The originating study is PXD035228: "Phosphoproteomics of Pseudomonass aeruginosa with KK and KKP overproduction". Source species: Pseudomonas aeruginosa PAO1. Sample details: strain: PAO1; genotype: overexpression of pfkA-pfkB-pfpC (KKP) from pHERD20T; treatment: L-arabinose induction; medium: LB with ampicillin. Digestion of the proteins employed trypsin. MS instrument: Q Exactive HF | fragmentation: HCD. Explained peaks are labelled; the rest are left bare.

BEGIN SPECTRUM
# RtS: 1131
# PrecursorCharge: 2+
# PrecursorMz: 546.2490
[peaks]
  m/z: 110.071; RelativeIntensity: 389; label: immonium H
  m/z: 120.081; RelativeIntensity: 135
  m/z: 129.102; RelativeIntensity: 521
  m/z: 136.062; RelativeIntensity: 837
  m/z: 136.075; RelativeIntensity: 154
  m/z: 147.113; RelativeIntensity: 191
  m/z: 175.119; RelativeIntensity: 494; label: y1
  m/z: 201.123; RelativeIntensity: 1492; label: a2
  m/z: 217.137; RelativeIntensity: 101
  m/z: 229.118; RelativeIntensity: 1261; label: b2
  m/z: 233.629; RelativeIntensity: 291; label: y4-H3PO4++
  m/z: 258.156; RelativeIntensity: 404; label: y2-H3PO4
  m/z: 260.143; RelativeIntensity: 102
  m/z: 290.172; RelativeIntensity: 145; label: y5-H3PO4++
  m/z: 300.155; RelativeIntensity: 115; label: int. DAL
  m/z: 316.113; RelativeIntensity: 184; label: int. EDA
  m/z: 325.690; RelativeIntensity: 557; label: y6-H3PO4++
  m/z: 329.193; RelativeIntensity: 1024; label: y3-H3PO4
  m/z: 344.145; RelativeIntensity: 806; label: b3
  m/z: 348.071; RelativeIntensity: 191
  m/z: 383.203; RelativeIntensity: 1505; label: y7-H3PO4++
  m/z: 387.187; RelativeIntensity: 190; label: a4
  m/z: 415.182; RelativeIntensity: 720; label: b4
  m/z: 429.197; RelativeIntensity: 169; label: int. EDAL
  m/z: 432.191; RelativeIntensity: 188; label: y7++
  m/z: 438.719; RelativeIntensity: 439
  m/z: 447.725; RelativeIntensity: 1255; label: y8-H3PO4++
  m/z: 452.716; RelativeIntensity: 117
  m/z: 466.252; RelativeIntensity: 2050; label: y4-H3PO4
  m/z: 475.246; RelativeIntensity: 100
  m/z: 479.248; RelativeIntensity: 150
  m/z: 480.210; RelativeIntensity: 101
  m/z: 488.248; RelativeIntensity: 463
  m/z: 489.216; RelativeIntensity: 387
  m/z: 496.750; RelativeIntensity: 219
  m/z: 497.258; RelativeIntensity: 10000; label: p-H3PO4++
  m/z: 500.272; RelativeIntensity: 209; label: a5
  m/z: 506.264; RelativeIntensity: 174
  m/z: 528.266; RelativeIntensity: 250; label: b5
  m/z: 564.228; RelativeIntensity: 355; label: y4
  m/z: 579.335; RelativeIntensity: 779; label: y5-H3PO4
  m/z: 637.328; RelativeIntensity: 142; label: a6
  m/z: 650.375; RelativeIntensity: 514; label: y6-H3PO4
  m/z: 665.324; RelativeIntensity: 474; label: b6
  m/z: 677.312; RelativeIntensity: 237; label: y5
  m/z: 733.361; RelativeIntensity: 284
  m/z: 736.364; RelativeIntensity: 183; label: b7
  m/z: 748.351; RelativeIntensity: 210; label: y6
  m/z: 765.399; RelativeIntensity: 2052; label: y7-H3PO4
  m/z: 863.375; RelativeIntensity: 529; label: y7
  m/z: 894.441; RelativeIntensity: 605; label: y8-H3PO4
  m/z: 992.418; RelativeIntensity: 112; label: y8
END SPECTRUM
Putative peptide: VEDALHAT[Phospho]R
Assignment confidence: very strong, 99%
Close rivals: none found
Modified residues: phosphorylation on T8 | Theoretical neutral mass: 1090.4808 Da | Mass error: +2.4 ppm | Share of listed intensity explained: 86% | Backbone bonds with an ion: 8 of 8 | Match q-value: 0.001 | Protein: Chaperonin GroEL (groEL, P30718) | Location: 396-404